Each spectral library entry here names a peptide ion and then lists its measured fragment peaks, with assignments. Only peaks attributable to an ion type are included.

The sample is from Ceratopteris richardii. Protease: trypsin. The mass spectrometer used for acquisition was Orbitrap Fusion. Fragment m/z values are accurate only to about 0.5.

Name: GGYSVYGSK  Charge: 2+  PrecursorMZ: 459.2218
136.10 <8> Imm-Y
250.16 <5> a3
278.04 <13> b3
291.23 <15> y3
365.20 <12> b4
402.23 <81> y7++
446.24 <19> b5-H2O
447.22 <3> b5-H2O 13C
450.33 <100> precursor-H2O++
454.18 <25> y4
553.23 <26> y5
554.13 <7> y5 13C
609.37 <5> b6-H2O
627.18 <5> b6
640.32 <55> y6
641.27 <14> y6 13C
771.52 <4> b8
803.45 <8> y7
804.35 <4> y7 13C
Reliability: 0.99

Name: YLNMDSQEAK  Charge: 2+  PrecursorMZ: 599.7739
249.06 <14> a2
277.04 <11> b2
475.09 <8> y4
562.04 <29> y5
590.35 <61> precursor-H2O++
677.31 <21> y6
808.12 <23> y7
809.09 <8> y7 13C
922.15 <100> y8
923.16 <36> y8 13C
Reliability: 0.99

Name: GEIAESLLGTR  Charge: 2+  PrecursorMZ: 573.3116
276.08 <13> y2
300.09 <13> b3
333.02 <65> y3
371.08 <10> b4
446.17 <34> y4
447.18 <10> y4 13C
480.25 <24> y9++
500.16 <20> b5
501.19 <8> b5 13C
563.95 <100> precursor-H2O++
587.08 <12> b6
646.21 <33> y6
647.23 <15> y6 13C
682.18 <10> b7-H2O
700.17 <25> b7
701.19 <11> b7 13C
775.16 <34> y7
795.19 <13> b8-H2O
813.17 <58> b8
814.27 <27> b8 13C
846.27 <33> y8
847.22 <15> y8 13C
870.20 <16> b9
971.30 <11> b10
Reliability: 0.99